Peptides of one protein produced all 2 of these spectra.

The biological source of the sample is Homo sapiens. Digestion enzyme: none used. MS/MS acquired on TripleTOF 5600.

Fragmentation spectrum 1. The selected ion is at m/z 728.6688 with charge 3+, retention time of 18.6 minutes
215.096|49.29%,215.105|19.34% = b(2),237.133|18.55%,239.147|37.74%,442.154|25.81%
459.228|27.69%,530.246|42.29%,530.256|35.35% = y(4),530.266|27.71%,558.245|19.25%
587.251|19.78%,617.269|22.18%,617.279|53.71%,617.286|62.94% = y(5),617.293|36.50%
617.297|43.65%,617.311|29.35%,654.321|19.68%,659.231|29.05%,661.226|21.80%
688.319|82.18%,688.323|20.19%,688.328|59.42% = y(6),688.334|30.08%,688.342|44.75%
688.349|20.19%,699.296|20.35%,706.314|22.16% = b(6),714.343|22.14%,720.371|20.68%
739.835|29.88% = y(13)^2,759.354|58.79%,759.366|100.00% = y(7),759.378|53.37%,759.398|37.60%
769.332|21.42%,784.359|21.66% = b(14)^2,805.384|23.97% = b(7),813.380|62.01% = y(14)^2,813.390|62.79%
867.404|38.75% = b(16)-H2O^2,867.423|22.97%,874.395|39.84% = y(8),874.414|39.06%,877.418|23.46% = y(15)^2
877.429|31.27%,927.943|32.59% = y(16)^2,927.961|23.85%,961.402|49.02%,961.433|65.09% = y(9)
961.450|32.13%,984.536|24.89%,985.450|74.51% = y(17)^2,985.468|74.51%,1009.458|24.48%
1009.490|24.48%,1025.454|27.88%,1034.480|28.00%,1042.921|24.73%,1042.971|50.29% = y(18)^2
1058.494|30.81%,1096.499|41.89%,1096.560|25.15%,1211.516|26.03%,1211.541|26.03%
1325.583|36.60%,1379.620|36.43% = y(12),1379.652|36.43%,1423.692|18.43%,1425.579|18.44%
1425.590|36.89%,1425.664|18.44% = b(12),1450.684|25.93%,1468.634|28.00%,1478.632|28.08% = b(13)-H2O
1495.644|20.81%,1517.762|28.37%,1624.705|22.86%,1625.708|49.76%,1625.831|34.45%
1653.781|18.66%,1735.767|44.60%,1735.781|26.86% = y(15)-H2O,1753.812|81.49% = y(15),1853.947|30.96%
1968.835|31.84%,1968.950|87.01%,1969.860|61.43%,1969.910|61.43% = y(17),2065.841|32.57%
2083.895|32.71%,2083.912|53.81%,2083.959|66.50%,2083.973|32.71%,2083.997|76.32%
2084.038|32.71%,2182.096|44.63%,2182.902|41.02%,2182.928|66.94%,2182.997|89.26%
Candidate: VDDTQFVRFDSDAASPREE [firm]

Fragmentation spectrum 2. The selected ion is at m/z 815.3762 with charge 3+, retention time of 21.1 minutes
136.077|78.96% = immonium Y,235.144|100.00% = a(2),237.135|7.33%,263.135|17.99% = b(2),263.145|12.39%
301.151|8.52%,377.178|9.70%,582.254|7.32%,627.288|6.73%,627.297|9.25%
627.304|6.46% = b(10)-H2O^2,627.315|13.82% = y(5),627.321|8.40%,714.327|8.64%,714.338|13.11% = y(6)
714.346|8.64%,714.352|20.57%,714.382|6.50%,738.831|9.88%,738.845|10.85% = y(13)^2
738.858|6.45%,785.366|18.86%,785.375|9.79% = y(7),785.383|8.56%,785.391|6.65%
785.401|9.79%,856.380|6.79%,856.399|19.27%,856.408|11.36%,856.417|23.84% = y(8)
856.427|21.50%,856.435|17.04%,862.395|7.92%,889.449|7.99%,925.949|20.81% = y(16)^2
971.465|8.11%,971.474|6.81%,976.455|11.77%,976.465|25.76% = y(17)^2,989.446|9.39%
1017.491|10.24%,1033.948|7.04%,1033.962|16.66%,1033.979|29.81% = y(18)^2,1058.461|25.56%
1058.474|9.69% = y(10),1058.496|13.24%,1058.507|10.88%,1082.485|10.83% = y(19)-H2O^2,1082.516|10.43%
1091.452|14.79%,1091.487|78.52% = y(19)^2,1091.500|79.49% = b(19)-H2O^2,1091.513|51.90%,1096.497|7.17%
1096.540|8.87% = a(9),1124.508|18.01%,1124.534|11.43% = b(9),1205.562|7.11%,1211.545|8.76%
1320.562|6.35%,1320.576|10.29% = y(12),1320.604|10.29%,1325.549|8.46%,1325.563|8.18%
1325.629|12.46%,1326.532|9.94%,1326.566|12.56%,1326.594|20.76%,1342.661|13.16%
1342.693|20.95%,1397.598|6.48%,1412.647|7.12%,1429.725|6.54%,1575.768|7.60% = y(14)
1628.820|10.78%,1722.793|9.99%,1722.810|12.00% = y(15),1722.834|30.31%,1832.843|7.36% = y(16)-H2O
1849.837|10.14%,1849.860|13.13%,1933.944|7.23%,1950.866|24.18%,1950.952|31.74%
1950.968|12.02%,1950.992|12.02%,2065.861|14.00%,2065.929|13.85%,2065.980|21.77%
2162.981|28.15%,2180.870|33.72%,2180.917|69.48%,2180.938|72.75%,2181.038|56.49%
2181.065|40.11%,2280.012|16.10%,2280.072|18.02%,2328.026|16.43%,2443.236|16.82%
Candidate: YVDDTQFVRFDSDAASPREEP [firm]

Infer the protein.
HLA class I histocompatibility antigen, B alpha chain (HLA-B, P01889).

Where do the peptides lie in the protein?
YVDDTQFVRFDSDAASPREEP (51-71), VDDTQFVRFDSDAASPREE (52-70).

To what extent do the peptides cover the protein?
Out of 362 residues, 21; that is 6%.